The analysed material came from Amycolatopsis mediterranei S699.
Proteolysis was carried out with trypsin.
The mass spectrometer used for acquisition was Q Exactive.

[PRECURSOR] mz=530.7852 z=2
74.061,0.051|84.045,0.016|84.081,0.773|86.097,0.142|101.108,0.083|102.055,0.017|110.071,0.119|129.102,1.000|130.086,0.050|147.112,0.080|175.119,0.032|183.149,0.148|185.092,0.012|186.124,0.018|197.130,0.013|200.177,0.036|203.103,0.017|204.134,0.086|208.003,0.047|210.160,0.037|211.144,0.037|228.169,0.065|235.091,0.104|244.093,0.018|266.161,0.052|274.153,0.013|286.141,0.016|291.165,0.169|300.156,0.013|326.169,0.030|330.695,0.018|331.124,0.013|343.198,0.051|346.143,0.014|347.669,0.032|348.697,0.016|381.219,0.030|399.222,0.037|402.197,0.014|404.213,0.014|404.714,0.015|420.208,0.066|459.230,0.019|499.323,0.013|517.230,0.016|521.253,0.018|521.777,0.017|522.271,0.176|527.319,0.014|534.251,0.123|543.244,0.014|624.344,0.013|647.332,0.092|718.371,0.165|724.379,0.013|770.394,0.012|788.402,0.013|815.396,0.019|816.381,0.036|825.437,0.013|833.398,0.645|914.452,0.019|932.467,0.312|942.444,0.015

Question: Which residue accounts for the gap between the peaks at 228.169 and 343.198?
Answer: The distance between the peaks is 115.029, which fits the residue mass of aspartate (D), 115.027.

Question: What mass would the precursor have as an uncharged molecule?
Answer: It comes to 1059.556 Da, via (m/z − 1.00728) × 2.

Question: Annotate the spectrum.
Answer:
E-18 immonium	84.045
K-17 immonium	84.081
L/I immonium	86.097
a1	101.108
E immonium	102.055
y1-18	129.102
y1-17	130.086
y1	147.112
y2-18	186.124
a2	200.177
y2	204.134
b2-18	210.160
b2-17	211.144
b2	228.169
int(NE)	244.093
int(VDA)	286.141
y3	291.165
int(DAL)	300.156
b3-17	326.169
int(NES)	331.124
b3	343.198
int(VDAL)	399.222
y4-18	402.197
y4	420.208
a5	499.323
precursor-18(2+)	521.777
precursor-17(2+)	522.271
b5	527.319
y5	534.251
y6	647.332
y7	718.371
b7	770.394
y8-18	815.396
y8	833.398
b9	914.452
y9	932.467

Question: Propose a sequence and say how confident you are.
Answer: KVDALNESGK
Assignment confidence: 99%
Runners-up: none found

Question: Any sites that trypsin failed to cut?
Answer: Yes, 1: after K1.

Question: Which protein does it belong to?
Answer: Small ribosomal subunit protein uS19 (rpsS, A0A9R0NRB4), residues 18 to 27.

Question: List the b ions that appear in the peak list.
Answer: b2, b3, b5, b7 and b9.